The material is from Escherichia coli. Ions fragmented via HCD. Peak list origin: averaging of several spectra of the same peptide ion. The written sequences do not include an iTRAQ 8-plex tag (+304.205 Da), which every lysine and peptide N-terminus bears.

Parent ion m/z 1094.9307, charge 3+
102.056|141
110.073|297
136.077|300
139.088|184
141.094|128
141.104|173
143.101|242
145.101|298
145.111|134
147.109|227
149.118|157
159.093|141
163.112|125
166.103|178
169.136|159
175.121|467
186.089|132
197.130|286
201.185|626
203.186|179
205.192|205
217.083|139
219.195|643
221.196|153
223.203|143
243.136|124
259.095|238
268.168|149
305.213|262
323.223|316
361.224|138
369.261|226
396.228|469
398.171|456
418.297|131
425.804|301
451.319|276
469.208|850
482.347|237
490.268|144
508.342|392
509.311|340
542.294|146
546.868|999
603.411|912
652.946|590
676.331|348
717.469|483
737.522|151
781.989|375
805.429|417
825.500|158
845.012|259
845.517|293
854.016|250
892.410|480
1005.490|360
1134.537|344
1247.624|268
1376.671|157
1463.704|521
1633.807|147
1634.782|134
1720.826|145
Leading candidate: KLIELVEESGISELEISEGEESVR
Confidence in the match: 0.99
Could also be: none
Chemical formula: C128[13C]14H240N34[15N]2O51
Explained intensity: 51%
Matched peaks: immonium E 102.056, y1 175.121, int(ES) 217.083, int(IE) 243.136, int(EE) 259.095, tag ion 305.213, y3 361.224, b1(2+) 369.261, b2(2+) 425.804, b3(2+) 482.347, y4 490.268, b4(2+) 546.868, b5(2+) 603.411, b6(2+) 652.946, y6 676.331, b7(2+) 717.469, b1 737.522, b8(2+) 781.989, b9(2+) 825.500, b10-18(2+) 845.012, b10-17(2+) 845.517, b10(2+) 854.016, y8 892.410, y9 1005.490, y10 1134.537, y11 1247.624, y12 1376.671, y13 1463.704, y15 1633.807, y16 1720.826